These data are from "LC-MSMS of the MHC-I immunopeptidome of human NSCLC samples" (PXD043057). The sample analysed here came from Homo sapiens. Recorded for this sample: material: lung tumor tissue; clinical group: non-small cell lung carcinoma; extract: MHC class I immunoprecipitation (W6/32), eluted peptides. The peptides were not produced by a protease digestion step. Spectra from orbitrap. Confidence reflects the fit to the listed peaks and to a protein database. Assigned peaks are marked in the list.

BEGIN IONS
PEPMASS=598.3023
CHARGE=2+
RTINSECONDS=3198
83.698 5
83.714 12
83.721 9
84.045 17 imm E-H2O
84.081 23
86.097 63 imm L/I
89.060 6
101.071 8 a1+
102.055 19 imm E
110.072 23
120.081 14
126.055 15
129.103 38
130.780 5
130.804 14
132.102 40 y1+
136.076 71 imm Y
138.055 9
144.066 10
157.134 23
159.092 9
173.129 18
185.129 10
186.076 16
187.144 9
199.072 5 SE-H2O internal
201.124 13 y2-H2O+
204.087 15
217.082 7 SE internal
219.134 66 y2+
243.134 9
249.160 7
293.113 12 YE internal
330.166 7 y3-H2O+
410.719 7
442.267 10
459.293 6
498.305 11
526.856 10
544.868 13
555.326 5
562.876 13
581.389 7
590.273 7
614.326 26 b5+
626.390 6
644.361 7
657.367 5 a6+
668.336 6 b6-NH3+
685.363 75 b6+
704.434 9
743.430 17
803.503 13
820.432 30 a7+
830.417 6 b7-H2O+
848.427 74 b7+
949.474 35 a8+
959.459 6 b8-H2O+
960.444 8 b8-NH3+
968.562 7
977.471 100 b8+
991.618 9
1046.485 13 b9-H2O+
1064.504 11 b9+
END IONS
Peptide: QRISEAYESL (99%)
Precursor mass error: +1.7 ppm
Intensity explained: 61%
Bonds covered: 5 of 9
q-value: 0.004
Stretches of unproven order: Q1-E5